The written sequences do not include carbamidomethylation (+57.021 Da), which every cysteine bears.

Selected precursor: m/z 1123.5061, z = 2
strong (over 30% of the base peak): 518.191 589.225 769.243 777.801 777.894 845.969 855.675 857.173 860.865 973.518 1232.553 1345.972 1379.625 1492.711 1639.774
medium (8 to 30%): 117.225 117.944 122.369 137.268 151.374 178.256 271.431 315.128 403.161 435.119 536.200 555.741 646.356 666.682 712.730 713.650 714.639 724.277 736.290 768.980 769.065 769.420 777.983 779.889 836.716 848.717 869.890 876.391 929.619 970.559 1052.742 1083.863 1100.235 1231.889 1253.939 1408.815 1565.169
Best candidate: EYQDAFLFNELK(+8)GETMDTS (0.90)
Molecular formula: C92[13C]6H144N20[15N]2O36S | Monoisotopic mass: 2244.9976 Da | Precursor mass error: +0.0 ppm | Protein match: RuvB-like 2 (RUVBL2, Q9Y230) | Location: 445-463 | Organism: Homo sapiens | Precursor neutral mass: 2244.998 Da | Residues whose order the peaks leave open: E1-D4, N9-L11, K12-S19
Fragment matches:
ion	m/z
internal QDA	315.128
b3-H2O	403.161
b4-H2O	518.191
b4	536.200
b5-H2O	589.225
b6-H2O	736.290
y8	876.391
y11	1232.553
y12	1379.625
y13	1492.711
y14	1639.774

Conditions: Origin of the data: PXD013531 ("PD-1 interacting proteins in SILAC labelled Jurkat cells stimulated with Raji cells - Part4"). Origin (species): Homo sapiens. Sample conditions: strain: Jurkat T cells with heavy-labelled Raji B cells; material: PD-1-OST affinity-purified complexes from cell lysate; extract: Strep-Tactin affinity purification. The protease here was trypsin. MS/MS acquired on Orbitrap Fusion Lumos. Fragments with a clear isotope pattern were recalculated as singly charged ions.